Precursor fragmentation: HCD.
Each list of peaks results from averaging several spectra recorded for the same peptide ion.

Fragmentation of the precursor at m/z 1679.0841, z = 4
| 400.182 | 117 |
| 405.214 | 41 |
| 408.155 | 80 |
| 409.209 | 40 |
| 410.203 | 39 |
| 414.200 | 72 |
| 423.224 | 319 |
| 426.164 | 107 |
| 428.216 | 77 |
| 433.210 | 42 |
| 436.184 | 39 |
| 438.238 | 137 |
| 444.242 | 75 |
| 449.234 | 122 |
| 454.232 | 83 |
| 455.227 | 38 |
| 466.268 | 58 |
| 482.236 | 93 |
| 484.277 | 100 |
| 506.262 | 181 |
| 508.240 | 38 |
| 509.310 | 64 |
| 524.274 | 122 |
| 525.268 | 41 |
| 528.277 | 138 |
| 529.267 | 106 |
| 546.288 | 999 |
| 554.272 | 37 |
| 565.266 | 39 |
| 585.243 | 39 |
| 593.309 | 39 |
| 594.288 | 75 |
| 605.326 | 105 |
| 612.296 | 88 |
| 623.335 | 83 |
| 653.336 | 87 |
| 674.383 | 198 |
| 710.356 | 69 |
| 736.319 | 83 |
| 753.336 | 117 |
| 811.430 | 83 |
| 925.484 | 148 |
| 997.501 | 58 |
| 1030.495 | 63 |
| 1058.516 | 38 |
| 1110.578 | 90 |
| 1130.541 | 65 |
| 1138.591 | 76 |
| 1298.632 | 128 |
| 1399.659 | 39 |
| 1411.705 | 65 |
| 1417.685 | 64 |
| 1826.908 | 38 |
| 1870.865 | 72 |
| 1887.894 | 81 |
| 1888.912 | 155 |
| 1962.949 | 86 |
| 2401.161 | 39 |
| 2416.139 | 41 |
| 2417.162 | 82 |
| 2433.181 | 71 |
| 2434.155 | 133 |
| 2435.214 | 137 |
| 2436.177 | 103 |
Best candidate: DYFPEPVTVSWNSGALTSGVHTFPAVLQSSGLYSLSSVVTVPSSSLGTQTYIC[+57.0215]NVNHKPSNTK [toss-up, 60%]; other [toss-up, 40%]
Peak assignments: y4 (449.234); y5 (546.288); y6 (674.383); y8 (925.484); y10 (1138.591); y11 (1298.632); y12 (1411.705); y22 (2433.181); b3 (426.164); y5-H2O (528.277); y5-NH3 (529.267); y16-NH3 (1887.894); y22-NH3 (2416.139); b3-H2O (408.155); b9-H2O (1030.495); internal-PSNT (400.182); internal-PEPV (423.224); internal-PVTVS (484.277); internal-QTYI (506.262); internal-PAVLQ (509.310); internal-PEPVT (524.274); internal-PEPVTV (623.335); y16-NH3 iso1 (1888.912); y22-NH3 iso1 (2417.162); y22 iso1 (2434.155)